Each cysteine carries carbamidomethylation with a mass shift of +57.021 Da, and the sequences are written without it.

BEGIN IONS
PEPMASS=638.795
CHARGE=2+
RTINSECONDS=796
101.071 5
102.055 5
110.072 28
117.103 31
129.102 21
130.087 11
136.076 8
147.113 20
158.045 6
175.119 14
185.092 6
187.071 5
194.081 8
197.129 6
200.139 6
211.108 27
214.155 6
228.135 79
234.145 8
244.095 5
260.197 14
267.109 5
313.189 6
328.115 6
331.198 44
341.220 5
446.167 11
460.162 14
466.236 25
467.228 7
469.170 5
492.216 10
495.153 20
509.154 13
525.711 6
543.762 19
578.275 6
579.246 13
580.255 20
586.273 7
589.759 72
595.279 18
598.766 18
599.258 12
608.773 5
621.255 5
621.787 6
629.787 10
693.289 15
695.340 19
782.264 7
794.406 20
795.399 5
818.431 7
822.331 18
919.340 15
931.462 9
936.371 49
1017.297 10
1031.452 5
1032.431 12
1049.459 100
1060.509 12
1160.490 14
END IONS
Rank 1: VQLNEN(deam)SCPSK, 60% or something else, 40%
Precursor neutral mass: 1275.575 Da
Explained peaks:
imm(Q) 101.071
imm(E) 102.055
y1-H2O+ 129.102
y1-NH3+ 130.087
y1+ 147.113
internal PS 185.092
a2+ 200.139
b2-NH3+ 211.108
b2+ 228.135
y2+ 234.145
internal NE 244.095
y3-H2O+ 313.189
y3+ 331.198
b3+ 341.220
y10-H2O++ 580.255
parent-H2O++ 629.787
y6+ 693.289
y7+ 822.331
y8-NH3+ 919.340
y8+ 936.371
y9-H2O+ 1031.452
y9-NH3+ 1032.431
y9+ 1049.459
y10-NH3+ 1160.490

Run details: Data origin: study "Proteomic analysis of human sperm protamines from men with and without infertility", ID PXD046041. Derived from Homo sapiens. Experimental condition: material: sperm; extract: acid-extracted protamines, gel bands of protamine 1 and 2. The sample was digested using trypsin. The measurements were made on Orbitrap Fusion Lumos.